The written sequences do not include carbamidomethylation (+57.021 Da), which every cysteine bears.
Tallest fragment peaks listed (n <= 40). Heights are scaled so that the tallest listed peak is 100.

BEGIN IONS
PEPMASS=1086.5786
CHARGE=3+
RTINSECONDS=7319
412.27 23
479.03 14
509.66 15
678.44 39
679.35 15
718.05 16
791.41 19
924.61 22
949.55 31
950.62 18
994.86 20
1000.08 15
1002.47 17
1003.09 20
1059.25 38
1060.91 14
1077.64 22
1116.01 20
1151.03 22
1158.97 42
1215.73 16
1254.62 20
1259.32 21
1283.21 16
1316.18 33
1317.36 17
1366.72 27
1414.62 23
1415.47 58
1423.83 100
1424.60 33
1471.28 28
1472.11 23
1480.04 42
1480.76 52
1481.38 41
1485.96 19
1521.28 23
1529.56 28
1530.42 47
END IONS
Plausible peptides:
1) AQVINTNSLSLITQNNINKNQSALSSSIER (prob. 0.99)
Calculated monoisotopic mass: 3256.7011 Da | Precursor error: +3.9 ppm | Cleavages seen: 14 of 29 | Protein match: Flagellin (fliC, P04949) | Residues: 2-31 | Taxon: Escherichia coli | Neutral mass: 3256.714 Da | Order taken from the database: A1-V3, T13-N20, S22-A23, S25-R30
Fragment matches:
b4+	412.27
y6+	678.44
y6+ isotope	679.35
y7+	791.41
b9-NH3+	924.61
y9+	949.55
y9+ isotope	950.62
y18++	1002.47
y19++	1059.25
y10+	1077.64
y20++	1116.01
y21++	1158.97
y22++	1215.73
b12+	1254.62
y23++	1259.32
y24++	1316.18
y25++	1366.72
y26++	1423.83
y27-H2O++	1471.28
y27++	1480.76

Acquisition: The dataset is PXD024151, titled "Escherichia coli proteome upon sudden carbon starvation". Organism(s): Escherichia coli. Sample details: material: cells. Digested with trypsin. The peptide ions were fragmented by CID; the mass spectrometer was LTQ Orbitrap Elite. The fragment scans are low resolution (about ±0.5 m/z).